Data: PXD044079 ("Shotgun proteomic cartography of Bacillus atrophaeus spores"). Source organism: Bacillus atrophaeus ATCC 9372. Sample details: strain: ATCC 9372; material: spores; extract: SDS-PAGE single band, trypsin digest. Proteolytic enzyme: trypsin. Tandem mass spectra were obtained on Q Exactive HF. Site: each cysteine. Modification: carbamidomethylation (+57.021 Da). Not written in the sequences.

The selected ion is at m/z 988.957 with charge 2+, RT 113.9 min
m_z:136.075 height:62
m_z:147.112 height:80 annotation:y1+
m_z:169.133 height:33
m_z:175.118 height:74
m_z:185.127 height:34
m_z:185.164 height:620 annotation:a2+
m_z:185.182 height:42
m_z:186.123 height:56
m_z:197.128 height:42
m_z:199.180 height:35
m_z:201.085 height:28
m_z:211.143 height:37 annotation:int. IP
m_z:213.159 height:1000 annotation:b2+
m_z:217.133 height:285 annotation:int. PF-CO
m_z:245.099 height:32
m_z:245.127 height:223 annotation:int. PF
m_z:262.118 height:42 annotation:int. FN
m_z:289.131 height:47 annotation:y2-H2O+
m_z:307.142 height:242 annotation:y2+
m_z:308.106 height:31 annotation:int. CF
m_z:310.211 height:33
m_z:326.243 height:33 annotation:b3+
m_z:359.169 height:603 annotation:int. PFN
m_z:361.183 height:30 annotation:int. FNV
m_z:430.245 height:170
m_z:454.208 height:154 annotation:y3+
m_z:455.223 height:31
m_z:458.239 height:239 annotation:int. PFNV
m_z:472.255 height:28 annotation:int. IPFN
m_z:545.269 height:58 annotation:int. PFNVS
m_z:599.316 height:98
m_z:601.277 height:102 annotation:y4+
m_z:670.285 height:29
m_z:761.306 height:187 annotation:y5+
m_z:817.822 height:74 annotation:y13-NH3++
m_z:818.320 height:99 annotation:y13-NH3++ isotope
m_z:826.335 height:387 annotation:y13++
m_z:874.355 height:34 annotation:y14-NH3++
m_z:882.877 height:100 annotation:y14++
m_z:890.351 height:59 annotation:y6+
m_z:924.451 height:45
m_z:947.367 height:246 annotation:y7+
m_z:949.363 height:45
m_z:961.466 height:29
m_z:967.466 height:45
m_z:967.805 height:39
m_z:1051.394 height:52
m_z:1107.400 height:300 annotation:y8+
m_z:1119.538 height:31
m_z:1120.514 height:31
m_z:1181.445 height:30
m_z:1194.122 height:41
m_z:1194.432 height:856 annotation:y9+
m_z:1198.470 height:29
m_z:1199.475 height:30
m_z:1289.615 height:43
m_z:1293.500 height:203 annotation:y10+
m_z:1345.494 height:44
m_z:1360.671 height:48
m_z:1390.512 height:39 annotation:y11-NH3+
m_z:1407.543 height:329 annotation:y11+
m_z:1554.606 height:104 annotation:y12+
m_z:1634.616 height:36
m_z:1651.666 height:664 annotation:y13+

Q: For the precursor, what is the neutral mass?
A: Taking the proton mass 1.00728 off the m/z and then multiplying by 2 gives 1975.899 Da.

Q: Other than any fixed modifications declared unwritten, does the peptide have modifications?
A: No, none.

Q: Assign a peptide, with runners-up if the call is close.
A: VIIPFNVSCGECFFCK [99%]

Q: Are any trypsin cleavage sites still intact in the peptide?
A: Missed cleavages: none.